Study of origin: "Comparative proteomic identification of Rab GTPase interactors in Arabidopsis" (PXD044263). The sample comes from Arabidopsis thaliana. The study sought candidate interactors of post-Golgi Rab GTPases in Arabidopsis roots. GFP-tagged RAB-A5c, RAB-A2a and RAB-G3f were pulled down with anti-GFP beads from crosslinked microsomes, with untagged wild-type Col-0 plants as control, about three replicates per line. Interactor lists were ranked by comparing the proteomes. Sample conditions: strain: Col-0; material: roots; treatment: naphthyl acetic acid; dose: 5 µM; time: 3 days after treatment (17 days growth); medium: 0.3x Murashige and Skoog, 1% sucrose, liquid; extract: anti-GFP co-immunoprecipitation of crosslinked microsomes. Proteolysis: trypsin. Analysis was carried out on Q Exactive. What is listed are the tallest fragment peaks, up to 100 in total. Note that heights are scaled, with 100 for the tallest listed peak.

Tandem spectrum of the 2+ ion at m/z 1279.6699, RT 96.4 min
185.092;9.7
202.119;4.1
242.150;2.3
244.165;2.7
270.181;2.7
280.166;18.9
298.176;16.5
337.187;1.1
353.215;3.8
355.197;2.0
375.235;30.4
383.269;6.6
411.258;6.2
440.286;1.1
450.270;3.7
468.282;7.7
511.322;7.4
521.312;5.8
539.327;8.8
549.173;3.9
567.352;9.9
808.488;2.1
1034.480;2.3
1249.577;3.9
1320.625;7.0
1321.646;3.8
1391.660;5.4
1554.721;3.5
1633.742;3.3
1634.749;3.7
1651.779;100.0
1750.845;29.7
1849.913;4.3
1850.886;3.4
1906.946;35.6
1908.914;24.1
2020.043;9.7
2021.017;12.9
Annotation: 375.235 (y3) | 1249.577 (y10) | 1320.625 (y11) | 1391.660 (y12) | 1554.721 (y13) | 1651.779 (y14) | 1750.845 (y15) | 1849.913 (y16) | 1906.946 (y17) | 242.150 (b3) | 808.488 (b9) | 1634.749 (y14-NH3) | 521.312 (b6-H2O) | 185.092 (internal-PS) | 270.181 (internal-IGV) | 280.166 (internal-PSL-H2O) | 298.176 (internal-PSL) | 411.258 (internal-PSLI) | 468.282 (internal-PSLIG) | 567.352 (internal-PSLIGV)
Best match: GLAPSLIGVVPYAATNYFAYDSLR
Estimated confidence: 0.99
Mods: none
Elemental formula: C120H180N28O34
Mass error: +1.4 ppm
Backbone bonds with an ion: 10 of 23
Order taken from the database: G1-A3, P4-I7, T15-D21, S22-R24